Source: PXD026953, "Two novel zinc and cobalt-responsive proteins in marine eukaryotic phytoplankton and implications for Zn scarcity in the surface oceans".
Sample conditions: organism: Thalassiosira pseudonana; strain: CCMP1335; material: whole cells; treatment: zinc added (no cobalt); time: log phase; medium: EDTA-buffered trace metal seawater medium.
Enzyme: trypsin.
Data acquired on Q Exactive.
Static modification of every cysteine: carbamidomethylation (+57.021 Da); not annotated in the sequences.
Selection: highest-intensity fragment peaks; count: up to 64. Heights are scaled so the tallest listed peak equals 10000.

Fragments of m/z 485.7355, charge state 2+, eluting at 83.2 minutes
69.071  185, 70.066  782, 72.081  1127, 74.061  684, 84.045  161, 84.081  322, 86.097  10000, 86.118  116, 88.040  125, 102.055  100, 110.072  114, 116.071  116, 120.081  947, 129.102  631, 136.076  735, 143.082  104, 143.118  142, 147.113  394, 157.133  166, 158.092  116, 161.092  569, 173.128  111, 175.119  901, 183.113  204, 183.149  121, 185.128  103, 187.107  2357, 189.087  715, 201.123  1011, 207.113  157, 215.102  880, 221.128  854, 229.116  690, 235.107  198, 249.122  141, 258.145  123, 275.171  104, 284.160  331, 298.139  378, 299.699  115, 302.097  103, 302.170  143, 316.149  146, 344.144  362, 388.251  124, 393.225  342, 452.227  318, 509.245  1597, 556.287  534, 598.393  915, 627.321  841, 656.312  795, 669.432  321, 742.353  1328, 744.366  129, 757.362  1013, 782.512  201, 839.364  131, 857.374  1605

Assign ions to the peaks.
y1 +R at 175.119; y3 +FA at 393.225; y4 +Y at 556.287; y5 +A at 627.321; y6 +D at 742.353; y7 +D at 857.374; b2 +ID at 229.116; b3 +D at 344.144; y1-17 at 158.092; y7-18 at 839.364; a2 at 201.123; a3 at 316.149; internal AY-28 at 207.113; internal AY at 235.107; internal DDA at 302.097; imm. L/I at 86.097; imm. D at 88.040; imm. F at 120.081; imm. Y at 136.076

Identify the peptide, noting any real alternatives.
IDDAYFAR (99%)
Another precursor seems to contribute: TSLAPIIQK/2 at m/z 485.80, with y1 at 147.113; b2 at 189.087; y2 at 275.171; b3 at 302.170; y5 at 598.393; y6 at 669.432; y7 at 782.512